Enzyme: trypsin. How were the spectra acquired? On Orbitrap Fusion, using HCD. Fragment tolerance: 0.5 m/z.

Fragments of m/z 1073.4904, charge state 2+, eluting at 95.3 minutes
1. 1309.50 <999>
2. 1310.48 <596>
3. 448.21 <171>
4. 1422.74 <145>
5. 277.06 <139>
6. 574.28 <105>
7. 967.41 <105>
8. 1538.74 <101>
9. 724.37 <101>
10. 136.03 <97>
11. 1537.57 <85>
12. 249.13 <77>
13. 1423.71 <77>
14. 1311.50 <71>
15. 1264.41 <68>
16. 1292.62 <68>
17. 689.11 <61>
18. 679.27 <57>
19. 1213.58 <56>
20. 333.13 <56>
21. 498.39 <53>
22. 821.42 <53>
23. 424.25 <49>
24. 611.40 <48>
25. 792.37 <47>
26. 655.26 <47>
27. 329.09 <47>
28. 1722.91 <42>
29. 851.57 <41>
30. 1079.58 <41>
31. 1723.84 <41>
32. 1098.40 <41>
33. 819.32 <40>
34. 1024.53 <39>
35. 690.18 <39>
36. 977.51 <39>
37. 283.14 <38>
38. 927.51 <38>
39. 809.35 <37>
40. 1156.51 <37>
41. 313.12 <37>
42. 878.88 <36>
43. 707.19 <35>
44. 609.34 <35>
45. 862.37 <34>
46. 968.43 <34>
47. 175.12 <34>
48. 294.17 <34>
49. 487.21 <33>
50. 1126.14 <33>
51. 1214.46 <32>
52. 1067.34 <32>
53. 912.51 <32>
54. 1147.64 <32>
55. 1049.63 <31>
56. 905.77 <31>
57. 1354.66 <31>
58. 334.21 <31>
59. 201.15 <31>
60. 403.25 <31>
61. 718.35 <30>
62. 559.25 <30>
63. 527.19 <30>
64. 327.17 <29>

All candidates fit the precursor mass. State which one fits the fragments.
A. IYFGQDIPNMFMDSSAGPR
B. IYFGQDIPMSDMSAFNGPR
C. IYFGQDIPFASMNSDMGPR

A
Matched b and y ions stand at 17 for A, 12 for B and 12 for C.

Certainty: 99%
Assignments: {"1309.50": "y12+", "1310.48": "y12+ isotope", "1422.74": "y13+", "277.06": "b2+", "574.28": "y6+", "967.41": "y9+", "1538.74": "y14+ isotope", "724.37": "b6+", "136.03": "Imm-Y", "1537.57": "y14+", "249.13": "a2+", "1423.71": "y13+ isotope", "1292.62": "y12-NH3+", "689.11": "y7+", "424.25": "b3+", "655.26": "y12++", "329.09": "y3+", "1722.91": "y16+", "1723.84": "y16+ isotope", "1098.40": "y10+", "819.32": "b7-H2O+", "809.35": "a7+", "707.19": "b6-NH3+", "609.34": "b5+", "968.43": "y9+ isotope", "175.12": "y1+", "487.21": "y5+"}